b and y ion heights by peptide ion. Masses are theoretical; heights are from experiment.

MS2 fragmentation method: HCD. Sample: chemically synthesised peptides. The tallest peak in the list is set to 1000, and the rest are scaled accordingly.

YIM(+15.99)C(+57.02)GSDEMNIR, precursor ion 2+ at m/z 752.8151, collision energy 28
[175.119,130] (y1)
[277.155,300] (b2)
[288.203,80] (y2)
[402.246,110] (y3)
[424.190,380] (b3)
[533.286,140] (y4)
[541.224,40] (y9++)
[584.221,40] (b4)
[614.741,1000] (y10++)
[662.329,180] (y5)
[671.283,110] (y11++)
[777.356,190] (y6)
[843.301,10] (b7)
[864.388,250] (y7)
[921.409,750] (y8)
[1081.440,930] (y9)
[1228.475,500] (y10)

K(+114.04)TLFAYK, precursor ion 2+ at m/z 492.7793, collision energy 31
[147.113,630] (y1)
[310.176,640] (y2)
[344.193,120] (b2)
[381.213,530] (y3)
[457.277,90] (b3)
[528.282,560] (y4)
[604.345,80] (b4)
[641.366,990] (y5)
[675.382,180] (b5)
[742.413,1000] (y6)
[838.446,60] (b6)

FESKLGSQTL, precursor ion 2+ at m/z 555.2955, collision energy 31
[132.102,290] (y1)
[233.150,500] (y2)
[277.118,620] (b2)
[364.150,60] (b3)
[489.748,50] (b9++)
[492.245,40] (b4)
[605.329,120] (b5)
[618.346,70] (y6)
[662.351,90] (b6)
[746.441,80] (y7)
[749.383,70] (b7)
[833.473,1000] (y8)
[877.441,170] (b8)
[962.515,220] (y9)
[978.489,70] (b9)

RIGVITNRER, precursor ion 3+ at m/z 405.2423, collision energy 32
[175.119,533] (y1)
[304.162,133] (y2)
[327.214,200] (b3)
[426.282,1000] (b4)
[455.783,200] (b8++)
[472.767,533] (y8++)
[520.304,200] (b9++)
[529.309,800] (y9++)
[539.366,267] (b5)
[675.353,133] (y5)

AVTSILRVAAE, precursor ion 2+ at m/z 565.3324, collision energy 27
[148.060,310] (y1)
[171.113,460] (b2)
[219.098,420] (y2)
[272.160,170] (b3)
[290.135,50] (y3)
[359.193,60] (b4)
[371.235,70] (b7++)
[386.240,40] (y7++)
[389.203,40] (y4)
[420.769,40] (b8++)
[456.287,60] (b9++)
[472.277,50] (b5)
[480.280,160] (y9++)
[491.806,20] (b10++)
[545.304,260] (y5)
[585.361,20] (b6)
[658.388,820] (y6)
[741.462,220] (b7)
[771.472,320] (y7)
[840.530,150] (b8)
[858.504,480] (y8)
[911.567,370] (b9)
[959.552,1000] (y9)
[982.604,160] (b10)

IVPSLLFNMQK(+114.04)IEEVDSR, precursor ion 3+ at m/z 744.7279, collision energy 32
[175.119,80] (y1)
[213.160,350] (b2)
[262.151,890] (y2)
[377.178,260] (y3)
[476.246,210] (y4)
[510.329,10] (b5)
[545.280,100] (y8++)
[605.289,450] (y5)
[609.310,40] (y9++)
[674.830,80] (y10++)
[731.851,90] (y11++)
[734.332,1000] (y6)
[805.386,130] (y12++)
[847.416,780] (y7)
[861.928,90] (y13++)
[918.470,50] (y14++)
[961.986,50] (y15++)
[1010.512,220] (y16++)
[1089.553,320] (y8)
[1217.612,190] (y9)
[1348.653,140] (y10)
[1462.695,170] (y11)
[1609.764,110] (y12)
[1722.848,30] (y13)

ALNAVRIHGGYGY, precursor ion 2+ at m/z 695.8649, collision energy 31
[182.081,380] (y1)
[185.128,410] (b2)
[239.103,370] (y2)
[299.171,360] (b3)
[370.208,260] (b4)
[402.166,190] (y3)
[438.264,120] (b8++)
[466.775,240] (b9++)
[495.286,1000] (b10++)
[516.209,160] (y5)
[546.783,70] (y10++)
[576.817,600] (b11++)
[603.804,440] (y11++)
[605.328,680] (b12++)
[625.378,390] (b6)
[653.268,370] (y6)
[660.346,260] (y12++)
[738.462,330] (b7)
[766.352,90] (y7)
[875.521,860] (b8)
[922.453,350] (y8)
[932.542,150] (b9)
[989.564,230] (b10)
[1021.521,330] (y9)
[1092.558,270] (y10)
[1206.601,570] (y11)
[1209.649,50] (b12)

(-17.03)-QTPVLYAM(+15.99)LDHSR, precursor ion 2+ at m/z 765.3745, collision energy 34
[175.119,150] (y1)
[213.087,10] (b2)
[262.151,110] (y2)
[310.140,430] (b3)
[387.682,30] (y6++)
[399.210,520] (y3)
[409.208,1000] (b4)
[423.200,70] (y7++)
[504.732,90] (y8++)
[514.237,140] (y4)
[522.292,270] (b5)
[561.274,120] (y9++)
[610.808,10] (y10++)
[627.321,180] (y5)
[659.335,70] (y11++)
[685.356,50] (b6)
[756.393,50] (b7)
[774.356,130] (y6)
[845.393,350] (y7)
[1008.457,370] (y8)
[1121.541,150] (y9)
[1220.609,20] (y10)
[1355.630,10] (b12)

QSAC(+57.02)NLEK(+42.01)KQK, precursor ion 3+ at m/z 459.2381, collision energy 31
[147.113,260] (y1)
[275.171,160] (y2)
[287.135,100] (b3)
[287.190,220] (y4++)
[351.711,100] (y5++)
[403.266,190] (y3)
[408.253,240] (y6++)
[465.274,440] (y7++)
[545.290,1000] (y8++)
[561.209,40] (b5)
[573.372,490] (y4)
[580.808,500] (y9++)
[615.301,130] (b10++)
[624.324,220] (y10++)
[702.414,570] (y5)
[815.499,210] (y6)
[929.541,190] (y7)
[1089.572,30] (y8)

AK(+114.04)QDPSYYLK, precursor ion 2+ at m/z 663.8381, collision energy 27
[147.113,200] (y1)
[260.197,180] (y2)
[314.182,510] (b2)
[423.260,210] (y3)
[442.241,290] (b3)
[534.243,10] (b8++)
[557.268,260] (b4)
[586.324,70] (y4)
[628.320,290] (y9++)
[673.356,50] (y5)
[741.353,20] (b6)
[770.408,1000] (y6)
[885.435,450] (y7)
[904.416,90] (b7)
[1013.494,830] (y8)
[1067.479,100] (b8)
[1180.563,70] (b9)

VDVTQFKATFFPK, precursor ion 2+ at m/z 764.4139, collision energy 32
[147.113,190] (y1)
[215.103,210] (b2)
[244.166,1000] (y2)
[314.171,130] (b3)
[391.234,130] (y3)
[415.219,110] (b4)
[607.832,160] (y10++)
[639.350,80] (y5)
[657.366,210] (y11++)
[690.346,70] (b6)
[710.387,140] (y6)
[714.880,160] (y12++)
[838.482,190] (y7)
[985.551,160] (y8)
[990.525,60] (b9)
[1113.609,130] (y9)
[1214.657,160] (y10)
[1284.662,100] (b11)

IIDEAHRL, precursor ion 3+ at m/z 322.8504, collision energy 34
[213.135,240] (y3++)
[248.653,170] (y4++)
[288.203,300] (y2)
[313.174,60] (y5++)
[370.688,130] (y6++)
[418.225,10] (b7++)
[425.262,540] (y3)
[496.299,900] (y4)
[625.342,650] (y5)
[679.341,10] (b6)
[740.369,1000] (y6)

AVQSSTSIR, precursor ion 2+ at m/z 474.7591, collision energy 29
[171.113,430] (b2)
[175.119,220] (y1)
[288.203,90] (y2)
[299.171,80] (b3)
[375.235,220] (y3)
[386.203,20] (b4)
[389.706,70] (y7++)
[476.283,160] (y4)
[563.315,300] (y5)
[650.347,940] (y6)
[778.405,1000] (y7)

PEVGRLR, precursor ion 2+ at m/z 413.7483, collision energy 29
[175.119,448] (y1)
[227.103,379] (b2)
[300.701,1000] (y5++)
[365.222,69] (y6++)
[501.326,172] (y4)
[539.294,172] (b5)
[600.394,241] (y5)
[652.378,69] (b6)
[729.437,172] (y6)